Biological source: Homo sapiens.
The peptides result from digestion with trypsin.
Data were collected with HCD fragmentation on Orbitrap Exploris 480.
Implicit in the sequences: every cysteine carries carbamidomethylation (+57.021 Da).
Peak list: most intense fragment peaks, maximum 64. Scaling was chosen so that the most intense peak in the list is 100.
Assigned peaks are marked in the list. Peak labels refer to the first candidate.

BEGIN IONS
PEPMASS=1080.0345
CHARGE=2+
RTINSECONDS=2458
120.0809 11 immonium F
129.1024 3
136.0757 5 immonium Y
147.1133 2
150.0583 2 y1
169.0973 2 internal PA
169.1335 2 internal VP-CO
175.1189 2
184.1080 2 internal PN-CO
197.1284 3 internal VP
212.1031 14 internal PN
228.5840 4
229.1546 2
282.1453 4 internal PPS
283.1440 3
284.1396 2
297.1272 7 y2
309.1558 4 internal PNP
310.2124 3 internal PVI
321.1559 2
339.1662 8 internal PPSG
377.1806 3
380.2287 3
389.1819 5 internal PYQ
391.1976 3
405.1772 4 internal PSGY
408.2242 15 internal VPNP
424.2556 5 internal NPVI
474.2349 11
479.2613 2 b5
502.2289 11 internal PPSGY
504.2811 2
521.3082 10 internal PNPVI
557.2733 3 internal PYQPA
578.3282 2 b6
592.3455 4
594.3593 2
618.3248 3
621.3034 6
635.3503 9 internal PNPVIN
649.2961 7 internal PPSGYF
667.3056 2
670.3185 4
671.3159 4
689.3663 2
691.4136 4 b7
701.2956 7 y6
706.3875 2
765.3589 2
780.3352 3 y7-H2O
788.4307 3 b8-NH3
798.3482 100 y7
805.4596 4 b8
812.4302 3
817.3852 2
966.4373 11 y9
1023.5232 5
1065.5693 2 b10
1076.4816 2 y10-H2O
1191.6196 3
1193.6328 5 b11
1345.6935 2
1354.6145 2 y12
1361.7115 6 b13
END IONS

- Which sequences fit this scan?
  AVPNPVINPYQPAPPSGYFM (0.99)